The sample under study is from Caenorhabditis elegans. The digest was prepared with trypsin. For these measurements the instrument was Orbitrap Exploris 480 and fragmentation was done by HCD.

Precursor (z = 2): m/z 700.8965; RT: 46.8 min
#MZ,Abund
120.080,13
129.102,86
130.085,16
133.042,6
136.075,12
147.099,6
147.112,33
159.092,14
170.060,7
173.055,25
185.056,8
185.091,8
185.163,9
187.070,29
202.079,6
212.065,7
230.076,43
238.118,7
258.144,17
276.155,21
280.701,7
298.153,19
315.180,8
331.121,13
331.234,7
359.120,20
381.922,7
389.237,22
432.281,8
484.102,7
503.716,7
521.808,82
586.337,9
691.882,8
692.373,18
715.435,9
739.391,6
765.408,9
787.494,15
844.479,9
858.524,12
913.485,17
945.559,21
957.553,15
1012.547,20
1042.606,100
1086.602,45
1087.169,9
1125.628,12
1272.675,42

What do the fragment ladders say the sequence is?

From precursor m/z 700.8965 and charge 2+, the neutral mass comes to 1399.778 Da.

y ions in order from the C-terminus, measured from water plus a proton (19.018):
y1 147.112: +128.094 = K
y2 276.155: +129.043 = E
y3 389.237: +113.082 = L/I
y ion 715.435: +326.198 = residues left unassigned
y ion 844.479: +129.044 = E
y ion 957.553: +113.074 = L/I
y ion 1086.602: +129.049 = E
y ion 1272.675: +186.073 = W
From the last y ion to the intact peptide (MH+): 128.11 = K

b series, read from the N-terminus, starting from a proton (1.007):
b2 315.180: +314.173 = possibly K + W
b ion 913.485: +598.305 = residues left unassigned
b ion 1012.547: +99.062 = V
b ion 1125.628: +113.081 = L/I
Step from the last b ion to MH+ less water: 257.15 = possibly E + K, or R + T

The complement of y 715.435 lies 227.13 from b 913.485: possibly A + R, or L/I + N, or Q + V

Partial sequence: KWELE[227.13 Da]VLEK. L = Leu or Ile.

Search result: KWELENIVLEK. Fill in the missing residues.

227.13: NI, 227.127 by calculation
Whole peptide: calculated 1399.771 Da, measured 1399.778.

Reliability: 90%
Fragment matches: y1 147.112; y2 276.155; y3 389.237; y6 715.435; y7 844.479; y8 957.553; y9 1086.602; y10 1272.675; b2 315.180; b7 913.485; b8 1012.547; b9 1125.628; y1-H2O 129.102; y1-NH3 130.085; y2-H2O 258.144; b2-NH3 298.153; prec-H2O^2 691.882; prec-NH3^2 692.373; imm W 159.092